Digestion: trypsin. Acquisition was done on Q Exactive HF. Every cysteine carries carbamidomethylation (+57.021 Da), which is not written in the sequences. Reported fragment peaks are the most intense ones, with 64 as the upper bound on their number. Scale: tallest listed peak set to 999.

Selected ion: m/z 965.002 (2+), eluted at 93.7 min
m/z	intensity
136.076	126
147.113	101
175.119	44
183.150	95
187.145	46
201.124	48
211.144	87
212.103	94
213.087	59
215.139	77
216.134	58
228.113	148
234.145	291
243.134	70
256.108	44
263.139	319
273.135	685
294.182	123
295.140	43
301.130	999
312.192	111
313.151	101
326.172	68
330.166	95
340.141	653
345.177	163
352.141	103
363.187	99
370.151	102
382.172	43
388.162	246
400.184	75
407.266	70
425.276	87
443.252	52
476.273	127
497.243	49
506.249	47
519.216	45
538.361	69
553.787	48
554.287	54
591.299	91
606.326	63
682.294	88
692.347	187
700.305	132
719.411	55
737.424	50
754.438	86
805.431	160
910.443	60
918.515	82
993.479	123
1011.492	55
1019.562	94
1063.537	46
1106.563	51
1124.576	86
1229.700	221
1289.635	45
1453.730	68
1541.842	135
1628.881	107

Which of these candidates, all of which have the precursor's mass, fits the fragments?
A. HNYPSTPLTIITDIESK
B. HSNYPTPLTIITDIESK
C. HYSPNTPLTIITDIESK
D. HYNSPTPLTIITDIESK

C = HYSPNTPLTIITDIESK.

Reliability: 99%
Peak labels:
m/z 136.076: immonium Y
m/z 147.113: y1
m/z 183.150: int. PL-28
m/z 187.145: int. LT-28
m/z 211.144: int. PL
m/z 212.103: int. PN
m/z 215.139: int. LT
m/z 216.134: y2-18
m/z 234.145: y2
m/z 243.134: int. IE
m/z 273.135: a2
m/z 294.182: int. TPL-18
m/z 295.140: int. PNT-18
m/z 301.130: b2
m/z 312.192: int. TPL
m/z 313.151: int. PNT
m/z 330.166: int. ITD
m/z 345.177: y3-18
m/z 363.187: y3
m/z 370.151: b3-18
m/z 388.162: b3
m/z 400.184: int. SPNT
m/z 425.276: int. PLTI
m/z 443.252: int. IITD
m/z 476.273: y4
m/z 497.243: b9-18^2+
m/z 506.249: b9^2+
m/z 538.361: int. PLTII
m/z 553.787: b10-18^2+
m/z 554.287: b10-18^2+ isotope
m/z 591.299: y5
m/z 682.294: b6-18
m/z 692.347: y6
m/z 700.305: b6
m/z 805.431: y7
m/z 910.443: b8
m/z 918.515: y8
m/z 993.479: b9-18
m/z 1011.492: b9
m/z 1019.562: y9
m/z 1106.563: b10-18
m/z 1124.576: b10
m/z 1229.700: y11
m/z 1453.730: b13
m/z 1541.842: y14
m/z 1628.881: y15